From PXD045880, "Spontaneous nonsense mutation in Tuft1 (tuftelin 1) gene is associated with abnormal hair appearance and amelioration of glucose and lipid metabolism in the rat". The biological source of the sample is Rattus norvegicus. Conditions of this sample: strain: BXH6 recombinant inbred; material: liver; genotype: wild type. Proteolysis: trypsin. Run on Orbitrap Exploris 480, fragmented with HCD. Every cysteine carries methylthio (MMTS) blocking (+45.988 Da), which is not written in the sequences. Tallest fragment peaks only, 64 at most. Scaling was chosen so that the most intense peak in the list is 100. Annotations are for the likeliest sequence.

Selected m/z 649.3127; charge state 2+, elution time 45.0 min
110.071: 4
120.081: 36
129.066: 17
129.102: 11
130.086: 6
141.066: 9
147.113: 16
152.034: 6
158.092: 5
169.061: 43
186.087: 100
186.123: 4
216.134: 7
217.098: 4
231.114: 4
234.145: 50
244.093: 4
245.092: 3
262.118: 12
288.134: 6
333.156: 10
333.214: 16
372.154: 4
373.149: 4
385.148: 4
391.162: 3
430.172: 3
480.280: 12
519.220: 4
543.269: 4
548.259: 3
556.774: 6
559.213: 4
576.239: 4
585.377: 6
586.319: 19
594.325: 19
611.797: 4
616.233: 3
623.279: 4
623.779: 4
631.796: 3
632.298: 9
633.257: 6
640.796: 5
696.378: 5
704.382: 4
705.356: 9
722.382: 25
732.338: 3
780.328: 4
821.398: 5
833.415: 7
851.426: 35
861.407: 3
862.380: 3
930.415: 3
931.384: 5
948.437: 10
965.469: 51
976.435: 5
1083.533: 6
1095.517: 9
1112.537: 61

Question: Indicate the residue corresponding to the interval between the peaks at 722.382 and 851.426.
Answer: The distance between the peaks is 129.044, which fits the residue mass of glutamate (E), 129.043.

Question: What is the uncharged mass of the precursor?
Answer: Applying (m/z − 1.00728) × 2 yields 1296.611 Da.

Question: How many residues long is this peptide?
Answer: 11 residues.

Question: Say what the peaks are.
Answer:
147.113	y1 +K
234.145	y2 +S
333.214	y3 +V
480.280	y4 +F
594.325	y5 +N
722.382	y6 +Q
851.426	y7 +E
965.469	y8 +N
1112.537	y9 +F
556.774	y9 2+
186.087	b2 +GQ
333.156	b3 +F
576.239	b5 +NE
129.102	y1-H2O
130.086	y1-NH3
216.134	y2-H2O
705.356	y6-NH3
833.415	y7-H2O
948.437	y8-NH3
1095.517	y9-NH3
548.259	y9-NH3 2+
611.797	y10-H2O 2+
169.061	b2-NH3
430.172	b4-NH3
559.213	b5-NH3
158.092	a2
640.796	precursor-NH3 2+
244.093	int NE
262.118	int FN
372.154	int NEQ
373.149	int FNE-H2O
391.162	int FNE
519.220	int QFNE
120.081	immonium F

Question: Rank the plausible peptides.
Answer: {"GQFNEQNFVSK": "firm, 99%"}

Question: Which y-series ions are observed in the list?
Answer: y1, y2, y3, y4, y5, y6, y7, y8 and y9.

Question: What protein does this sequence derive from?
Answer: 3-oxoacyl-[acyl-carrier-protein] synthase, mitochondrial (Oxsm, G3V6R7), residues 96 to 106.